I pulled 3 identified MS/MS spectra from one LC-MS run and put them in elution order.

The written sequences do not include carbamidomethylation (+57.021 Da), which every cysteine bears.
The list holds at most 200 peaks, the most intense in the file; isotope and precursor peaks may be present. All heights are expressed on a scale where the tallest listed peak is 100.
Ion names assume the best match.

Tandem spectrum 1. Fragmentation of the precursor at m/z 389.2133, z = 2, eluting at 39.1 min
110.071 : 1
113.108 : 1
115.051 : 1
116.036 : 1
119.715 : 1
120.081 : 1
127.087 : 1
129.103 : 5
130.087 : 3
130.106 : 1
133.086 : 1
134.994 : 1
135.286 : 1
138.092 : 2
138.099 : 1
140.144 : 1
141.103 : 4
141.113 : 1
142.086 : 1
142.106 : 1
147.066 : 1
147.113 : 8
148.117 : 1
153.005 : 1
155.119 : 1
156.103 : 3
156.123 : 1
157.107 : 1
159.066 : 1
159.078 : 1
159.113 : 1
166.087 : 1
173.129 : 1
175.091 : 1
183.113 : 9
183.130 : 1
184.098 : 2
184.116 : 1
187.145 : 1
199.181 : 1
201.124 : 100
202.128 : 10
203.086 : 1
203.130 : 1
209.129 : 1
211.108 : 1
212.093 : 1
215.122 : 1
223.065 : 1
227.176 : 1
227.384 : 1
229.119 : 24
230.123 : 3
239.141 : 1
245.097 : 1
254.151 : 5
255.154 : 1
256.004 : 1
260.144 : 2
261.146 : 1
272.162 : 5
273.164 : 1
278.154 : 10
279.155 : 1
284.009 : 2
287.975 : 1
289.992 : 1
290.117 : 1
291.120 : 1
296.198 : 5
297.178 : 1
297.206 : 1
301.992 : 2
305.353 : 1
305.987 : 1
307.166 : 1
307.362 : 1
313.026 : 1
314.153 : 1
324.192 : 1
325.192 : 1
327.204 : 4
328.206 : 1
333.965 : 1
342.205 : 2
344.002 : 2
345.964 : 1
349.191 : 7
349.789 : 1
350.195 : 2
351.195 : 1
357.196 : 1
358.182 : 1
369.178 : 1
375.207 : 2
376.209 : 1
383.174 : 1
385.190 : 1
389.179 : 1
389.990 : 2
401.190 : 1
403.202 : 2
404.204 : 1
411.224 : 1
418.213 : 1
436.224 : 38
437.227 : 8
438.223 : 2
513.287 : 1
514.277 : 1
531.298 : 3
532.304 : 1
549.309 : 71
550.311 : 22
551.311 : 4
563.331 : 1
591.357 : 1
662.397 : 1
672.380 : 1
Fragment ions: 147.113: y1 +K; 278.154: y2 +M; 349.191: y3 +A; 436.224: y4 +S; 549.309: y5 +I; 662.397: y6 +L; 229.119: b2 +DL; 342.205: b3 +I; 129.103: y1-H2O; 130.087: y1-NH3; 260.144: y2-H2O; 418.213: y4-H2O; 531.298: y5-H2O; 211.108: b2-H2O; 324.192: b3-H2O; 411.224: b4-H2O; 201.124: a2; 159.078: internal-SA; 175.091: internal-AM-CO; 199.181: internal-LI-CO; 203.086: internal-AM; 227.176: internal-LI; 254.151: internal-ISA-H2O; 272.162: internal-ISA; 290.117: internal-SAM; 403.202: internal-ISAM; 130.106: y1-H2O isotope; 148.117: y1 isotope; 202.128: a2 isotope; 203.130: a2 2nd isotope; 230.123: b2 isotope; 255.154: internal-ISA-H2O isotope; 261.146: y2-H2O isotope; 273.164: internal-ISA isotope; 279.155: y2 isotope; 291.120: internal-SAM isotope; 325.192: b3-H2O isotope; 350.195: y3 isotope; 351.195: y3 2nd isotope; 404.204: internal-ISAM isotope; 437.227: y4 isotope; 532.304: y5-H2O isotope; 550.311: y5 isotope; 551.311: y5 2nd isotope
Rank 1: DLISAMK (99%)
Modified residues: none; Theoretical neutral mass: 776.4102 Da; Backbone bonds with an ion: 6 of 6; Protein's organism: Homo sapiens

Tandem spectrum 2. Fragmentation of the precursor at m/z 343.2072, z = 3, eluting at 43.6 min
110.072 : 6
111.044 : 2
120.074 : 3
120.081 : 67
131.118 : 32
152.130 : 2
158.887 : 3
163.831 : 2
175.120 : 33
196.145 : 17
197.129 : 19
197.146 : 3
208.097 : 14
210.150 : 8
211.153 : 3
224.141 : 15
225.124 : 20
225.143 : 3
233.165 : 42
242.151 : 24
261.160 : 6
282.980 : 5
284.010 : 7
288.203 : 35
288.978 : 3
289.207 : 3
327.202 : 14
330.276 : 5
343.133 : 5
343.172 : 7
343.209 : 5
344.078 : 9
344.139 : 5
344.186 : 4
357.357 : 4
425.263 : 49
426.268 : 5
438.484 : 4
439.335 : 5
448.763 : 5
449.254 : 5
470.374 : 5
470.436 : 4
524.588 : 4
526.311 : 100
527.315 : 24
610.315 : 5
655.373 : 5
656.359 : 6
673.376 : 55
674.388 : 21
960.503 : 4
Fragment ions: 175.120: y1 +R; 288.203: y2 +L; 425.263: y3 +H; 526.311: y4 +T; 673.376: y5 +F; 242.151: b2 +LQ; 655.373: y5-H2O; 656.359: y5-NH3; 448.763: y7-H2O++; 449.254: y7-NH3++; 224.141: b2-H2O; 225.124: b2-NH3; 343.209: prec+++; 233.165: internal-LF-CO; 261.160: internal-LF; 110.072: H immonium; 120.081: F immonium; 225.143: b2-H2O isotope; 289.207: y2 isotope; 426.268: y3 isotope; 527.315: y4 isotope
Rank 1: LQLFTHLR (99%)
Modified residues: none; Theoretical neutral mass: 1026.5974 Da; Backbone bonds with an ion: 6 of 7; Protein's organism: Homo sapiens

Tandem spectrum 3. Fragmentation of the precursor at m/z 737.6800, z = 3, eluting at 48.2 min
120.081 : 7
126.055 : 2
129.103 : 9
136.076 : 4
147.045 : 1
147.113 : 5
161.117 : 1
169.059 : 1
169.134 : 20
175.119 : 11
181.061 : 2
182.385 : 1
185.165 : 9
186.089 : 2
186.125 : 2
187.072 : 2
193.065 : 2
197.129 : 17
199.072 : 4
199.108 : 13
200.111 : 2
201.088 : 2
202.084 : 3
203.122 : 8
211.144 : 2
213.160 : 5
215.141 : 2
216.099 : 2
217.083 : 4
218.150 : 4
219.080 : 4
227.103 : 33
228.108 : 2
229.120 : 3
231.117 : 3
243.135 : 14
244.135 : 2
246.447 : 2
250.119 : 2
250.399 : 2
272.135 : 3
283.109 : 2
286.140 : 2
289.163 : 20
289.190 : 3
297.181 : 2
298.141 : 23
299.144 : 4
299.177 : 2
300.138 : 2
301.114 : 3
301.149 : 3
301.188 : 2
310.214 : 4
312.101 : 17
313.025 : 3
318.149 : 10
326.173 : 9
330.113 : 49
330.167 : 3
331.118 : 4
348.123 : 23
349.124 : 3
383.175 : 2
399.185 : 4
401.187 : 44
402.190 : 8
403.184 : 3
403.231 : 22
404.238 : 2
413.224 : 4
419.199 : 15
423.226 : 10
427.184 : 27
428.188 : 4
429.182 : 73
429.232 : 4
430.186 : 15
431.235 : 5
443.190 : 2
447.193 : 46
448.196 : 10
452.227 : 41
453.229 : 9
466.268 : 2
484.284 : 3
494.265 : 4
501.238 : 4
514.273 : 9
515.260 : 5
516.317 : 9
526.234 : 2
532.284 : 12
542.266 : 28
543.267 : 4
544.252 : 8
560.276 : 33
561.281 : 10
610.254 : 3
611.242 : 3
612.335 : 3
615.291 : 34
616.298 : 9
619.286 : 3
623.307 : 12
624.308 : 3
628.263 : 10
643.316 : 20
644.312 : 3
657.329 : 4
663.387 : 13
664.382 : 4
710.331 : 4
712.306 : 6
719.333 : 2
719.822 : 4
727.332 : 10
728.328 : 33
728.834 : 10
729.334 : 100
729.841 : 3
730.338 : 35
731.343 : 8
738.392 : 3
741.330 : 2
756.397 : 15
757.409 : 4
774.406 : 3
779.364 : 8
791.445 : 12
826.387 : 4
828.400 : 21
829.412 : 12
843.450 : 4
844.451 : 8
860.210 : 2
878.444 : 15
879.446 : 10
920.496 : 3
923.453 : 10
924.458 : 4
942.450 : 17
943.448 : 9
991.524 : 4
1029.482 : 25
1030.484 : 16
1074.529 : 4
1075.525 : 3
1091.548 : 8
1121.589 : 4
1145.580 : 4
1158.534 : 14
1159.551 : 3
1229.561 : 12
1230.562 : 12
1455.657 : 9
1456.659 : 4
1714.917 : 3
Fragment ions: 175.119: y1 +R; 289.163: y2 +N; 452.227: y3 +Y; 615.291: y4 +Y; 729.334: y5 +N; 828.400: y6 +V; 942.450: y7 +N; 1029.482: y8 +S; 1158.534: y9 +E; 1229.561: y10 +A; 1455.657: y12 +PE; 728.328: y12++; 826.387: y14++ +PV; 217.083: b2 +ES; 348.123: b3 +M; 447.193: b4 +V; 560.276: b5 +I; 657.329: b6 +P; 756.397: b7 +V; 272.135: y2-NH3; 712.306: y5-NH3; 719.333: y12-H2O++; 719.822: y12-NH3++; 923.453: y16-H2O++; 199.072: b2-H2O; 330.113: b3-H2O; 429.182: b4-H2O; 542.266: b5-H2O; 419.199: a4; 532.284: a5; 169.134: internal-PV-CO; 185.165: internal-VI-CO; 197.129: internal-PV; 199.108: internal-PE-CO; 201.088: internal-EA; 202.084: internal-SN; 203.122: internal-MV-CO; 211.144: internal-IP; 213.160: internal-VI; 219.080: internal-SM; 227.103: internal-PE; 231.117: internal-MV; 298.141: internal-PEA; 300.138: internal-SMV-H2O; 301.149: internal-SNV; 310.214: internal-VIP; 318.149: internal-SMV; 326.173: internal-VPE; 423.226: internal-PVPE; 427.184: internal-PEAE; 431.235: internal-SMVI; 494.265: internal-PVPEA; 623.307: internal-PVPEAE; 628.263: internal-PEAESN; 136.076: Y immonium; 200.111: internal-PE-CO isotope; 228.108: internal-PE isotope; 299.144: internal-PEA isotope; 331.118: b3-H2O isotope; 349.124: b3 isotope; 428.188: internal-PEAE isotope; 430.186: b4-H2O isotope; 448.196: b4 isotope; 453.229: y3 isotope; 543.267: b5-H2O isotope; 561.281: b5 isotope; 616.298: y4 isotope; 624.308: internal-PVPEAE isotope; 728.834: y12++ isotope; 730.338: y5 isotope; 731.343: y5 2nd isotope; 943.448: y7 isotope; 1030.484: y8 isotope; 1230.562: y10 isotope; 1456.659: y12 isotope
Rank 1: ESMVIPVPEAESNVNYYNR (90%)
Modified residues: none; Theoretical neutral mass: 2210.0314 Da; Backbone bonds with an ion: 16 of 18; Protein's organism: Homo sapiens

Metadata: The sample is from Homo sapiens. Enzyme: trypsin. Tandem mass spectra were obtained by HCD.